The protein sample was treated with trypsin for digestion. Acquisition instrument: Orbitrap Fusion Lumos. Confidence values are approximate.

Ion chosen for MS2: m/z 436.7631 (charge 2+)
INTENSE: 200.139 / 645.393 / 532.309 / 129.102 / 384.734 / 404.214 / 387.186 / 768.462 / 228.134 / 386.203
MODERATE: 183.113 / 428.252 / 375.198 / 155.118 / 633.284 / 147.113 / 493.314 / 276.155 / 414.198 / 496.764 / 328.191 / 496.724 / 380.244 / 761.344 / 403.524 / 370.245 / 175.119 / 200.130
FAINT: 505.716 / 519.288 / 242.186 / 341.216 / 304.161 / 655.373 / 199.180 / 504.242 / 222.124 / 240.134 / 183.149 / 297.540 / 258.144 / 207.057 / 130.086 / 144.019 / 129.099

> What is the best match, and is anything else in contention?
NIIKQEK 0.95

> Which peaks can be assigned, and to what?
200.139  a2
645.393  y5
532.309  y4
129.102  y1-H2O
404.214  y3
387.186  y3-NH3
228.134  b2
386.203  y3-H2O
428.252  parent-NH3(2+)
147.113  y1
276.155  y2
370.245  internal IKQ
242.186  internal IK
341.216  b3
258.144  y2-H2O
130.086  y1-NH3

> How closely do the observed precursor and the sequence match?
That is an error of -1.2 ppm, since the calculated m/z is 436.7636.